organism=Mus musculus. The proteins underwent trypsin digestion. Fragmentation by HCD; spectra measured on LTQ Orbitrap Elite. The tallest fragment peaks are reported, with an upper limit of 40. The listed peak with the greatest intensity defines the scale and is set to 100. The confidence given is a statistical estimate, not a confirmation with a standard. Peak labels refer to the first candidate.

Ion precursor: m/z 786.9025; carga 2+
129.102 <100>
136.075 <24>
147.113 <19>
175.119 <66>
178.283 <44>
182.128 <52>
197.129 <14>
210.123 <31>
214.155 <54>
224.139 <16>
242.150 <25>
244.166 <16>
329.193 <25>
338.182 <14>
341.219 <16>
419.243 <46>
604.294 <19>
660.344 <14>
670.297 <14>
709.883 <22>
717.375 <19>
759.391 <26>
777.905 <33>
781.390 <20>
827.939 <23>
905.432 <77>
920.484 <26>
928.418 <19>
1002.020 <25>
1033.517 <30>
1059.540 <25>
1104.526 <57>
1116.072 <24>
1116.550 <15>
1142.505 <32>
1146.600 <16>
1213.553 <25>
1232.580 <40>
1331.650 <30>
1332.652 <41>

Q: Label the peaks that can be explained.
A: y1 = 175.119, y11 = 1104.526, a2 = 214.155, y13 M+1 = 1332.652, y12 = 1232.580, prec-18(2+) = 777.905, y13 = 1331.650, y3 = 329.193, b2 = 242.150, y6 = 604.294, y7 = 717.375, b2-18 = 224.139, b3 = 341.219

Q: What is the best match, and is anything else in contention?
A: QIVQGCNILCATPGR (0.99)